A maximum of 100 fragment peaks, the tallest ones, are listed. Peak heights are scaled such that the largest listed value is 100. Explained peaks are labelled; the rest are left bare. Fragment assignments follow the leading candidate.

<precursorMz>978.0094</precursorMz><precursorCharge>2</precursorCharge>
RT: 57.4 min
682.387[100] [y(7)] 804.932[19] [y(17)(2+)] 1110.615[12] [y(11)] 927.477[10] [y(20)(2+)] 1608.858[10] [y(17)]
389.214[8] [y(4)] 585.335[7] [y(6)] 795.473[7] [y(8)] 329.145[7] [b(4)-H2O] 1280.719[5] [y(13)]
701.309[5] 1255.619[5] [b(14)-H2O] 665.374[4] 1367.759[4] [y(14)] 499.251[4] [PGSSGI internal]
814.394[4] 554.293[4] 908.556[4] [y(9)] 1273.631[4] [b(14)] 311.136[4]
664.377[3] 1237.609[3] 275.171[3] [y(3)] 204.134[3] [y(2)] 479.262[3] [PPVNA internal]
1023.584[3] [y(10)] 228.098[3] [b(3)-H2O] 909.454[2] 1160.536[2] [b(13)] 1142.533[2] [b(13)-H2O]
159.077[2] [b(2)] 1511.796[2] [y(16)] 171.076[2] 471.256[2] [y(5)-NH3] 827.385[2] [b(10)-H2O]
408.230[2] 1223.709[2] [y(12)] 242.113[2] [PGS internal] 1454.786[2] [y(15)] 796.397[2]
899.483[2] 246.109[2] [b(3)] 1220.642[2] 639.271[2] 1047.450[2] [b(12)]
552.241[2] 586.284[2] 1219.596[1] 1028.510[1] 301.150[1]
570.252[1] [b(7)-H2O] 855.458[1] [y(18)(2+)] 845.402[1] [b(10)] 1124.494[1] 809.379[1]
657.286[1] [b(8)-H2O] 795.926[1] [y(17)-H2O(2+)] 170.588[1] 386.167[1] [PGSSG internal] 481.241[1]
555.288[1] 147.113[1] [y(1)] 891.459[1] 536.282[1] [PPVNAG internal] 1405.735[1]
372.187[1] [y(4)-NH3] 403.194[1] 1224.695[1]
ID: TGSTPGSSGISDLLPPVNAGK (99%)
Molecular formula: C83H139N23O31; Theoretical neutral mass: 1954.0007 Da; Explained intensity: 81%; Cleavages seen: 19 of 20; Order not fixed by the main ion series: P16-V17

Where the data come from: Biological source: Maribacter sp. MAR_2009_72. Digest: trypsin. Data were collected with HCD fragmentation on Q Exactive HF.